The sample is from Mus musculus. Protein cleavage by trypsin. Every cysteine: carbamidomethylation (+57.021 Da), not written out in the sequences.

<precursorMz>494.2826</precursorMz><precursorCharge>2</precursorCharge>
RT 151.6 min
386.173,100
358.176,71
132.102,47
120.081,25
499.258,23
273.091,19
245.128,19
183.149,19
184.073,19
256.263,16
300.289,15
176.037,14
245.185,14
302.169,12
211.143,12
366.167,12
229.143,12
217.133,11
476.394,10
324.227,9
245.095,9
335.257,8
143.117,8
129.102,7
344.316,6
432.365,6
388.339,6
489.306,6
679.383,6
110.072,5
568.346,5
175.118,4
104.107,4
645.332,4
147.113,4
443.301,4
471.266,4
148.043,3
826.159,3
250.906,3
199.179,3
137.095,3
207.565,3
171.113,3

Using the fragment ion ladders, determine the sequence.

Precursor: m/z 494.2826; charge: 2+; neutral mass: 986.551 Da.

With water plus a proton (19.018) as the starting point, the y ladder from the C-terminus reads:
y1 132.102: +113.084 = L/I
y2 245.185: +113.083 = L/I
y4 489.306: +244.121 = perhaps F + P, or L/I + M (order unknown)
From the last y ion up to MH+: 498.25 = an unresolved gap

b-ion ladder, read starting at the N-terminus, from a single proton (1.007):
b1 176.037: +175.030 = M(+15.99) with the terminal +27.99
b2 273.091: +97.054 = P
b3 386.173: +113.082 = L/I
b4 499.258: +113.085 = L/I

That gives (+27.99)-M(+15.99)PLL[244.121]LL; these steps do not settle the rest. Read L as L or I.

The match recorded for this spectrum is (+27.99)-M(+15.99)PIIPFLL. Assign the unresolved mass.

244.121: PF, 244.121 by calculation
Peptide mass: 986.551 Da (calculated).

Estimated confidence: 0.85
Annotation: 132.10 = y1 | 245.19 = y2 | 489.31 = y4 | 176.04 = b1 | 273.09 = b2 | 386.17 = b3 | 499.26 = b4 | 679.38 = b6-CH4SO | 148.04 = a1 | 245.10 = a2 | 358.18 = a3 | 471.27 = a4 | 183.15 = internal-PI-CO | 211.14 = internal-PI | 217.13 = internal-PF-CO | 245.13 = internal-PF | 324.23 = internal-PII | 568.35 = internal-PIIPF | 120.08 = F immonium